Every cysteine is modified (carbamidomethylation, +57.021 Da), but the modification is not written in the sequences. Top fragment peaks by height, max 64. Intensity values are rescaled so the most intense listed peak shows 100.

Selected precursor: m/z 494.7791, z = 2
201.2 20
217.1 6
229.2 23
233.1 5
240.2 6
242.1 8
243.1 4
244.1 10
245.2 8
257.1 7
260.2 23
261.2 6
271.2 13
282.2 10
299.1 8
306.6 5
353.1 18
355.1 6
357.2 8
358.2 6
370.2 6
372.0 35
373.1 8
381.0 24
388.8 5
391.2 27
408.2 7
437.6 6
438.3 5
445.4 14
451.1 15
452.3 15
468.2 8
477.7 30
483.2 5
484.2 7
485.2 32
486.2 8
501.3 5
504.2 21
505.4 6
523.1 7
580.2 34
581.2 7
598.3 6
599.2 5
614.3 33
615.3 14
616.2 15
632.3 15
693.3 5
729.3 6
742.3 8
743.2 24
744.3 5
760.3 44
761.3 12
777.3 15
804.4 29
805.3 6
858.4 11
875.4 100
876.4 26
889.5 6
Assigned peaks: {"y2 +IK": 260.2, "y3 +M": 391.2, "y4 +L": 504.2, "y5 +Q": 632.3, "y6 +Q": 760.3, "y7 +D": 875.4, "y7²⁺": 438.3, "b2 +ID": 229.2, "b3 +Q": 357.2, "b4 +Q": 485.2, "b5 +L": 598.3, "b6 +M": 729.3, "y2-H2O": 242.1, "y7-NH3": 858.4, "b4-NH3": 468.2, "b5-H2O": 580.2, "a2": 201.2, "b4 isotope": 486.2, "y4 isotope": 505.4, "y6 isotope": 761.3, "y7 isotope": 876.4}
Shortlist:
* IDQQLMIK [99%]
Calculated monoisotopic mass: 987.5423 Da | Mass error: +1.4 ppm | Intensity explained: 48% | Precursor neutral mass: 987.544 Da | Order taken from the database: I7-K8

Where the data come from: Sample source (organism): Bacillus subtilis subsp. subtilis NCIB 3610 = ATCC 6051 = DSM 10. Proteolysis was carried out with trypsin. Acquired with HCD fragmentation. Expect fragment mass errors of up to 0.5 m/z.